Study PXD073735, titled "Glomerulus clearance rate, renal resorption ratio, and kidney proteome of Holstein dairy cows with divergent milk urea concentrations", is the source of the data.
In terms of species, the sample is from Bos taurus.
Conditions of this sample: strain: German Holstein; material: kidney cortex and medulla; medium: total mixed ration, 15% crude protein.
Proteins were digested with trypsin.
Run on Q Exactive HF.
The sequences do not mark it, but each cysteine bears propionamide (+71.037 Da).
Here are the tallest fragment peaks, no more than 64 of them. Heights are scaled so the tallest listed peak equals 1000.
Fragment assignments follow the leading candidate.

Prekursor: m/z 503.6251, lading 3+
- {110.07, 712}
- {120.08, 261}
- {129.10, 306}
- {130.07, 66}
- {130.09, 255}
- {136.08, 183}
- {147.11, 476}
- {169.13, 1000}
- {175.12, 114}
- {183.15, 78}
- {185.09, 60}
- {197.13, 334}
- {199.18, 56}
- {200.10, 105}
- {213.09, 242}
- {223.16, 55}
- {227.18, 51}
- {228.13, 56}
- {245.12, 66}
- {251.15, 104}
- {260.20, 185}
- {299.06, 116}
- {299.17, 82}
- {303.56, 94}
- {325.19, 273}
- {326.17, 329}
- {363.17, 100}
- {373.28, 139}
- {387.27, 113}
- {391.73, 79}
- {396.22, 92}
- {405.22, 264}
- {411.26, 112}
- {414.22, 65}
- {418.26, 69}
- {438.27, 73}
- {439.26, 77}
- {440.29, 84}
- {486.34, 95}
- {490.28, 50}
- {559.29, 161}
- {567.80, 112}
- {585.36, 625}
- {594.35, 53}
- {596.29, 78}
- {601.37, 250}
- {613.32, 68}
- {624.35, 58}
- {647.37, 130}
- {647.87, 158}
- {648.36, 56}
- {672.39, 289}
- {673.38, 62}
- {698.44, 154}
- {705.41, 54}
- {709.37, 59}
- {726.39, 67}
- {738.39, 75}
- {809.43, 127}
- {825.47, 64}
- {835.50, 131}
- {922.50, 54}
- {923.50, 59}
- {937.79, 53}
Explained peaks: 175.12 y1 +R | 387.27 y3 +VI | 486.34 y4 +V | 601.37 y5 +D | 672.39 y6 +A | 325.19 b3 +NPI | 438.27 b4 +L | 624.35 b5 +W | 738.39 b6 +N
Leading candidate: NPILWNVADVVIR
Confidence in the match: 90%
Alternatives: none found
Chemical formula: C70H113N19O18; Error: +1.6 ppm; Intensity explained: 13%; From protein: Dolichyl-diphosphooligosaccharide--protein glycosyltransferase subunit 2 (RPN2, Q3SZI6); Location: 492-504; Organism: Bos taurus; Observed mass: 1507.853 Da; Order not fixed by the main ion series: N1-I3, V11-I12